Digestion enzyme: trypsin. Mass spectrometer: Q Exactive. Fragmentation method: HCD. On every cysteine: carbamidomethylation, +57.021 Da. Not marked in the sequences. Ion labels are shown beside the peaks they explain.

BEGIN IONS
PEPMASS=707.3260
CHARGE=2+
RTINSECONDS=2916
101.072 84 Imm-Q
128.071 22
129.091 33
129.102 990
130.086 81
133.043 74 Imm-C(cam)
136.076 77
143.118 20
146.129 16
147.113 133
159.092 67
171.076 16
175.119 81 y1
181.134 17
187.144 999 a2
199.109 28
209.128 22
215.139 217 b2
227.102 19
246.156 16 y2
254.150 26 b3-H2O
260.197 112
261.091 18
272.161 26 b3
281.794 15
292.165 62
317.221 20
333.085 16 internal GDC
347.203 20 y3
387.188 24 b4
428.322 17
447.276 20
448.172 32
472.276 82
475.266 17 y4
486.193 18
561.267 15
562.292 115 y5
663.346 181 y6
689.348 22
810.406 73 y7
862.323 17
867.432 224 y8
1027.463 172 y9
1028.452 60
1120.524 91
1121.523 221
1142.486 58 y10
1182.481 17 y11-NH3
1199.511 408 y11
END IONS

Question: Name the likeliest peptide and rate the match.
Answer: TLGDCGFTSQTAR
Certainty: 0.99
Alternatives: none found

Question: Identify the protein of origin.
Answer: Elongin-B (A0A674HQG9), residues 51 to 63.

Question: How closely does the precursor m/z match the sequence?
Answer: That is an error of +1.4 ppm, since the calculated m/z is 707.3250.

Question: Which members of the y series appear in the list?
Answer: y1, y2, y3, y4, y5, y6, y7, y8, y9, y10 and y11.